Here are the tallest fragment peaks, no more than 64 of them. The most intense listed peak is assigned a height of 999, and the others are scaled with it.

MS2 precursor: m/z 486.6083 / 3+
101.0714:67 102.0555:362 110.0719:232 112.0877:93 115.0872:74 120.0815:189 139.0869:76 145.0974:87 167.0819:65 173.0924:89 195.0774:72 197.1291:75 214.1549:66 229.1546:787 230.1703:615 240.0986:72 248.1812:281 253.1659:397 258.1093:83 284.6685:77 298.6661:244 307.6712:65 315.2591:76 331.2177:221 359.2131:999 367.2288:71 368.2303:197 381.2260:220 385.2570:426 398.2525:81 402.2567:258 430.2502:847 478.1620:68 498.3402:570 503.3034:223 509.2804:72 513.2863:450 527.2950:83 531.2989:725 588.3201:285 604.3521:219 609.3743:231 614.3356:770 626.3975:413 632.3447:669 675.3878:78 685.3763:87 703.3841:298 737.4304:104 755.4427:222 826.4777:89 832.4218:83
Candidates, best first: {"(tmt)-EATTAEQLRPL": "near certain"}
Mods: a TMT 6/10/11-plex tag on the N-terminus
Chemical formula: C60[13C]4H109N16[15N]O21
Mass error: -4.0 ppm
Intensity explained: 80%
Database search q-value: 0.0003
Observed mass: 1456.803 Da
Peptide ends: one end was not made by the enzyme
Peak assignments:
- 359.2131: b1
- 430.2502: b2
- 229.1546: y2
- 614.3356: b4-H2O
- 531.2989: b3
- 632.3447: b4
- 230.1703: tag ion
- 498.3402: y4
- 513.2863: b3-H2O
- 385.2570: y3
- 626.3975: y5
- 102.0555: imm. E
- 703.3841: b5
- 402.2567: a2
- 609.3743: y5-NH3
- 503.3034: a3
- 755.4427: y6
- 331.2177: a1
- 604.3521: a4
- 368.2303: y3-NH3
- 737.4304: y6-H2O
- 112.0877: imm. R-NH3
- 173.0924: AT internal
- 826.4777: y7
- 685.3763: b5-H2O
- 145.0974: AT-CO internal
- 832.4218: b6
- 258.1093: EQ internal
- 527.2950: EQLR internal
- 398.2525: QLR internal
- 675.3878: a5
- 240.0986: EQ-H2O internal
- 101.0714: imm. Q

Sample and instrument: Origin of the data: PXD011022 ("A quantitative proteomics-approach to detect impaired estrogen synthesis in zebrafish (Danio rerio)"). Source species: Danio rerio. Recorded for this sample: material: liver; time: 21 days exposure. The protease used was trypsin. MS/MS acquired on Q Exactive.